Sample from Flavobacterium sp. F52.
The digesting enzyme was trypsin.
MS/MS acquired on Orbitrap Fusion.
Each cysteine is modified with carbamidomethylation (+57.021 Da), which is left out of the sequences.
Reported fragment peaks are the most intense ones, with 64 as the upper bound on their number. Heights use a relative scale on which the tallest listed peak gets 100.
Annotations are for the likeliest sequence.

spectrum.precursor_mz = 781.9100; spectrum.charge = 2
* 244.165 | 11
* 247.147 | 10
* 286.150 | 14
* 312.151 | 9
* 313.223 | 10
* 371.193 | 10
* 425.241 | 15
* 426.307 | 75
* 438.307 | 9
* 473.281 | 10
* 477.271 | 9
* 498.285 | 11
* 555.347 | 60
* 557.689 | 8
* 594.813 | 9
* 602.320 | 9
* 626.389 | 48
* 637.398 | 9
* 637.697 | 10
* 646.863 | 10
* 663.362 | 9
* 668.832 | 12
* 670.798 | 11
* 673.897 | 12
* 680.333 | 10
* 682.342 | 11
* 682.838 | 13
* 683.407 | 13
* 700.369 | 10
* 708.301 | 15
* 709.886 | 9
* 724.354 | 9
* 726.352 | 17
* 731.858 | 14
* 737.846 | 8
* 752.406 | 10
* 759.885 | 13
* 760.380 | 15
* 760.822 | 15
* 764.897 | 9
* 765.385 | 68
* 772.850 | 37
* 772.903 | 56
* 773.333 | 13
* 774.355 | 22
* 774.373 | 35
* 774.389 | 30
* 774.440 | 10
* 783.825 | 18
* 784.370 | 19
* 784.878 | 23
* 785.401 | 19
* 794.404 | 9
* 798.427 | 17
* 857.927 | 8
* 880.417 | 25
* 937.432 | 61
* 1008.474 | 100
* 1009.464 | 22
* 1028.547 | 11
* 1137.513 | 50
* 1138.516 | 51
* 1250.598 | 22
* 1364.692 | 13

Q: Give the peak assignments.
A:
ion	m/z
y4+	473.281
y5+	602.320
y6+	765.385
y7+	880.417
y8+	937.432
y9+	1008.474
y10+	1137.513
y11+	1250.598
y12++	682.342
b3+	313.223
b4+	426.307
b5+	555.347
b6+	626.389
b7+	683.407
b8+	798.427
y2-NH3+	286.150
precursor-H2O++	772.903
internal LEAG	371.193
y12++ isotope	682.838
y10+ isotope	1138.516

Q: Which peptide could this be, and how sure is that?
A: KALLEAGDYEGLQR (very high)